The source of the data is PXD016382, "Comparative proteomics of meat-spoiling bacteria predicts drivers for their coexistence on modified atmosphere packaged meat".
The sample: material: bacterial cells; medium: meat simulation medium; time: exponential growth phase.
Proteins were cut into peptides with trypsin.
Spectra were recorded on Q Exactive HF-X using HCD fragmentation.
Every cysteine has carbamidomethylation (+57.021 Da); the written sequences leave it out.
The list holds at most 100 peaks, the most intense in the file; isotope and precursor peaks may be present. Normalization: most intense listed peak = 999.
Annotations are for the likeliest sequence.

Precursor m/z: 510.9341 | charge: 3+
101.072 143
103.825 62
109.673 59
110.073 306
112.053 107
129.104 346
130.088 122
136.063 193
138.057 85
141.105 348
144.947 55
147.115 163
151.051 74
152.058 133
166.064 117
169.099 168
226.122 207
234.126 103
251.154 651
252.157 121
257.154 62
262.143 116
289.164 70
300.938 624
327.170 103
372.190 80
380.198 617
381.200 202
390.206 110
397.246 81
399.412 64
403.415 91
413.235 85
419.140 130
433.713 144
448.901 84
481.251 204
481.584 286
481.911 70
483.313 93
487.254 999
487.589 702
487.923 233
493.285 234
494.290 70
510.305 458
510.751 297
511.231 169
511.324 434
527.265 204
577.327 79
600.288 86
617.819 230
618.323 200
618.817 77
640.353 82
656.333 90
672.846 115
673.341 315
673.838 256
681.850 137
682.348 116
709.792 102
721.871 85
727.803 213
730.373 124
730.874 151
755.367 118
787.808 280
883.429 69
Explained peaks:
101.07,imm(Q)
110.07,imm(H)
129.10,y1-H2O
130.09,y1-NH3
141.11,a2
147.12,y1
169.10,b2
262.14,y2
327.17,int PQT
372.19,y3-H2O
380.20,b4-H2O
381.20,b4-H2O isotope
390.21,y3
433.71,y7-NH3²⁺
487.25,y12³⁺
487.59,y12³⁺ isotope
487.92,y12³⁺ 2nd isotope
493.29,b5-H2O
494.29,b5-H2O isotope
527.27,y4
617.82,y10²⁺
618.32,y10²⁺ isotope
640.35,y5
672.85,y11-H2O²⁺
673.34,y11-NH3²⁺
673.84,y11-NH3²⁺ isotope
681.85,y11²⁺
682.35,y11²⁺ isotope
721.87,y12-NH3²⁺
730.37,y12²⁺
730.87,y12²⁺ isotope
755.37,y6
883.43,y7
Peptide: APQTIHQDIHQDK, probability 99%
Monoisotopic mass: 1529.7587 Da
Mass error: +14.2 ppm
Share of listed intensity explained: 54%
Bond coverage: 10 of 12
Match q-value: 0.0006
Neutral mass: 1529.780 Da